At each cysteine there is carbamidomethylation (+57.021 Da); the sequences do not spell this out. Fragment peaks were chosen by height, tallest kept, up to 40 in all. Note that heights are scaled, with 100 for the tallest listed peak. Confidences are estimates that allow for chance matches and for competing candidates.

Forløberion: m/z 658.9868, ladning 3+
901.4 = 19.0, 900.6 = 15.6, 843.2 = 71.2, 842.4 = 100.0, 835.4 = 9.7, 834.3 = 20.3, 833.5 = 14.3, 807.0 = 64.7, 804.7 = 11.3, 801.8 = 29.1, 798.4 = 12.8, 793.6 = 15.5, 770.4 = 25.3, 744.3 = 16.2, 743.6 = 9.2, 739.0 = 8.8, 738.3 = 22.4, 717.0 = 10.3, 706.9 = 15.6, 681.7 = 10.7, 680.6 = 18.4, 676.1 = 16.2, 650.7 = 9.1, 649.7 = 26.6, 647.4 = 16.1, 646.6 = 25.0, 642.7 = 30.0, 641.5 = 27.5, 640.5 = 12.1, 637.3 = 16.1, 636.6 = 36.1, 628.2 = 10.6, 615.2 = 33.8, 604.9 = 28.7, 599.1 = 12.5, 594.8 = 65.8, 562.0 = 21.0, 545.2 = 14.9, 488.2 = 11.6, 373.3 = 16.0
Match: YKAHDENNQAKMGDVVR, probability 0.99
Mods: none
Calculated monoisotopic mass: 1973.9378 Da
Observed mass: 1973.939 Da
Residues the ladder does not order: E6-K11, V15-R17
Peaks accounted for: 373.3 [y3], 488.2 [y4], 545.2 [y5], 604.9 [y16+++], 615.2 [b5], 676.1 [y6], 680.6 [y12++], 706.9 [b12-H2O++], 738.3 [y13++], 744.3 [b6 or b13++], 801.8 [b14++], 807.0 [y14++], 842.4 [y15++]

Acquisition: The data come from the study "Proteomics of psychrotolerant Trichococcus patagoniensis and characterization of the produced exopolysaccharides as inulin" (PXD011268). This sample is of Trichococcus patagoniensis origin. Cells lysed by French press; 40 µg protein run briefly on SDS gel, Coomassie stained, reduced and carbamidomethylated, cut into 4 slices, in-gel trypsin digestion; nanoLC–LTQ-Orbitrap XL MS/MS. Recorded for this sample: strain: DSM 18806T; material: cells; treatment: growth at 30 °C; extract: French press lysate, in-gel tryptic digest; fraction: gel slice d. The proteins had been digested by trypsin. Note that fragmentation was by CID. MS2 resolution: low (0.5 m/z tolerance).